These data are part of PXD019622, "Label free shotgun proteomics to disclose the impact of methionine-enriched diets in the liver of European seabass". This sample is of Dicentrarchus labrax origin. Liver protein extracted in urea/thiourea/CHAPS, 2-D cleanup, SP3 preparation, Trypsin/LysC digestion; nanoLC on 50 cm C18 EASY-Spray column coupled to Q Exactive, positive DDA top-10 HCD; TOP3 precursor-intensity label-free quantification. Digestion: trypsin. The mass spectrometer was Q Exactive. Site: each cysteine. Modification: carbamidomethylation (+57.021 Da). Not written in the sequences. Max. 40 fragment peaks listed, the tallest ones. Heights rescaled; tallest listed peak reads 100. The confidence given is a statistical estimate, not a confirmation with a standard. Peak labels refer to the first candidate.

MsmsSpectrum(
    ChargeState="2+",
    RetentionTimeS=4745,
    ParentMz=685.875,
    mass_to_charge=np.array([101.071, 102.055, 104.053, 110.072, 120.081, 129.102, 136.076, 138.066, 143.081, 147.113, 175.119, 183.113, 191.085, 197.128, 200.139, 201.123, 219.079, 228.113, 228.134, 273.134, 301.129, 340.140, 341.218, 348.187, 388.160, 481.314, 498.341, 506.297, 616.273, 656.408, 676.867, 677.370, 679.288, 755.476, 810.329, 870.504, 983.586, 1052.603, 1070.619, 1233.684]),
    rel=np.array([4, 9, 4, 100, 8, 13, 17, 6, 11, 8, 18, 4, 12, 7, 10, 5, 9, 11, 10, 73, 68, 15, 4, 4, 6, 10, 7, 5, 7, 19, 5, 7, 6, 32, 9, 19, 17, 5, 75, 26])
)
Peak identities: 110.072 Imm-H, 136.076 Imm-Y, 175.119 y1, 183.113 int(SL-H2O), 201.123 int(SL), 273.134 a2, 301.129 b2, 388.160 b3, 481.314 y4-NH3, 498.341 y4, 616.273 b5, 656.408 y6, 676.867 prec-H2O++, 677.370 prec-H2O++ iso1, 755.476 y7, 870.504 y8, 983.586 y9, 1052.603 y10-H2O, 1070.619 y10, 1233.684 y11
Candidate: HYSLDVSAPLLR (very high)
Molecular formula: C62H99N17O18
Share of listed intensity explained: 76%
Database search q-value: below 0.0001
Order taken from the database: S7-A8, P9-L11